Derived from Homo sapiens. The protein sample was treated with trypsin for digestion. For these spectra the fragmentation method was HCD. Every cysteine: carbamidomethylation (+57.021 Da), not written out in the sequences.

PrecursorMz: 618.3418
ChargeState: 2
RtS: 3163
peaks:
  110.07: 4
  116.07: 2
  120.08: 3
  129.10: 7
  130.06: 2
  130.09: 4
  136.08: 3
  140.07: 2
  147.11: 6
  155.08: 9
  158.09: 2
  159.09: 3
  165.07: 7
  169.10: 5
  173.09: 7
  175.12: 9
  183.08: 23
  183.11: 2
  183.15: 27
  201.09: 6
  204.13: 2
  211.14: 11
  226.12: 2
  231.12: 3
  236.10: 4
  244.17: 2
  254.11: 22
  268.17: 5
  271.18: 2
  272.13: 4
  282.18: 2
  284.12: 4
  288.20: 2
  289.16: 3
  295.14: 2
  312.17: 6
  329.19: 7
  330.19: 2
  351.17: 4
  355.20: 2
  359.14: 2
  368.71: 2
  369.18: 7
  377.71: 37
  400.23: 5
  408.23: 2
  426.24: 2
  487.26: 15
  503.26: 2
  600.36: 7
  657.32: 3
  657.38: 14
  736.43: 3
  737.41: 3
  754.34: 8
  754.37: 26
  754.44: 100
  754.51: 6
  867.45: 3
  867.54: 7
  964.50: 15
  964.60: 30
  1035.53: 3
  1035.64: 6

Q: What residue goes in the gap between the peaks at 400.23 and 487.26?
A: The spacing of 87.03 matches serine (S), whose residue mass is 87.03.

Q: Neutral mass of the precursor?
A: 1234.669 Da. Working: subtract the proton mass 1.00728 from the m/z, then multiply by 2.

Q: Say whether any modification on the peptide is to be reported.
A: Yes, modified as follows: acetylation on the N-terminus.

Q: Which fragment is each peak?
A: y1-NH3+ = 158.09, a2+ = 173.09, y1+ = 175.12, b2-H2O+ = 183.08, b2+ = 201.09, int. APG = 226.12, b3-H2O+ = 254.11, int. LPG = 268.17, b3+ = 272.13, int. APL = 282.18, y3-NH3+ = 312.17, y3+ = 329.19, b4-H2O+ = 351.17, int. PGLS = 355.20, y8-H2O++ = 368.71, b4+ = 369.18, y8++ = 377.71, y4+ = 400.23, y5+ = 487.26

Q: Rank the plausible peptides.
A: [Acetyl]-ASAPLPGLSAPGR
Estimated probability: 99%

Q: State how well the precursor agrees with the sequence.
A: The calculated m/z is 618.3408, so the error is +1.7 ppm.